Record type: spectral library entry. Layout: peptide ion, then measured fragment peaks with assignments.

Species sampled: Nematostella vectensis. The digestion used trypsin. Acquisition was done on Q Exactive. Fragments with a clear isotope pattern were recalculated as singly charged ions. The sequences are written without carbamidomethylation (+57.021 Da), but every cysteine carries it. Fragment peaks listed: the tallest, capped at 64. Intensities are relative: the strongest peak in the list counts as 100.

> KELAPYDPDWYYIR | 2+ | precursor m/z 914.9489
127.087 16
129.102 17
136.076 5 Y immonium
147.113 1
155.118 11
175.090 9
175.119 9 y(1)
197.165 1
203.085 6
215.140 1 internal-EL-CO
233.128 3 internal-PY-CO
234.145 2
240.134 15 b(2)-H2O
241.117 2 b(2)-NH3
243.134 2 internal-EL
258.145 12 b(2)
261.124 1 internal-PY
311.171 3
329.181 11
353.218 5 b(3)-H2O
371.230 5 b(3)
376.152 8 internal-PYD
397.203 1
414.271 5 a(4)
424.255 5 b(4)-H2O
431.191 1
442.266 29 b(4)
451.268 2 y(3)
484.241 2
500.214 5
518.226 4
725.290 1 internal-PDWYY
729.839 1 y(11)++
800.408 30 y(5)
808.408 1
817.406 9 b(7)
896.430 4
905.470 5
906.449 4
979.453 1
997.495 1
1012.487 83 y(7)
1029.486 2 b(9)
1057.195 4
1089.866 3
1090.528 4
1114.206 1
1127.517 5 y(8)
1128.536 4
1140.553 2
1145.882 1
1146.225 1
1146.543 3
1152.551 6
1152.898 3
1181.562 1
1193.621 1
1290.582 2 y(9)
1387.631 100 y(10)
1458.670 13 y(11)
1571.738 7 y(12)
1572.764 3
1701.779 3
Assignment confidence: almost certain

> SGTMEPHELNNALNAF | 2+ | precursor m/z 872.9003
120.081 16 F immonium
129.102 35
136.076 6
141.066 9
158.092 32 internal-NA-CO
166.086 18 y(1)
183.149 4
185.128 6 internal-AL
186.087 49 internal-NA
214.118 9
228.099 9 b(3)-H2O
228.134 20 internal-LN
229.094 4 internal-NN
233.095 5 internal-TM
235.120 9 internal-PH
237.122 14 y(2)
246.108 19 b(3)
261.090 8 internal-ME
285.156 11
299.171 16 internal-NAL
300.129 6 internal-NNA
314.169 6
334.140 6 y(3)-NH3
351.167 11 y(3)
356.192 6
359.137 6 b(4)-H2O
361.118 4
364.160 6 internal-EPH
401.216 5
412.253 5
488.179 12 b(5)-H2O
506.191 7 b(5)
529.263 6
591.286 6 internal-PHELN
633.268 5
705.333 7 internal-PHELNN
706.332 7
759.341 5
773.325 4
776.370 21
781.860 5
869.348 9 b(8)
889.447 9
965.421 4
982.423 12 b(9)
1002.487 7
1004.481 4
1075.536 11
1096.477 13 b(10)
1175.491 4
1192.506 21 b(11)-H2O
1210.512 41 b(11)
1236.535 10
1246.517 13
1253.553 6 a(12)
1263.539 32 b(12)-H2O
1281.552 100 b(12)
1366.636 4 a(13)
1377.616 9 b(13)-NH3
1387.634 16
1394.633 38 b(13)
1491.659 4 b(14)-NH3
1579.713 23 b(15)
2147.065 17
Assignment confidence: almost certain

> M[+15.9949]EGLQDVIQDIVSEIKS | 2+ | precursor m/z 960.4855
133.042 5
136.076 4
175.118 4
213.087 5 b(2)-CH4SO
225.763 4
228.133 4
234.145 10 y(2)
242.186 4 internal-IK
253.435 4
258.145 5
270.108 8 b(3)-CH4SO
271.797 4
277.085 21 b(2)
334.106 24 b(3)
347.228 5 y(3)
419.198 7 a(4)
447.190 9 b(4)
500.669 4
563.305 23 y(5)
662.369 6 y(6)
690.277 5 b(6)
790.958 5
890.483 7 y(8)
896.411 5
902.427 5 b(8)
984.583 5
1018.537 17 y(9)
1087.251 7
1131.627 26 y(10)
1230.702 6 y(11)
1345.721 9 y(12)
1456.752 6 y(13)-NH3
1917.984 100
Assignment confidence: almost certain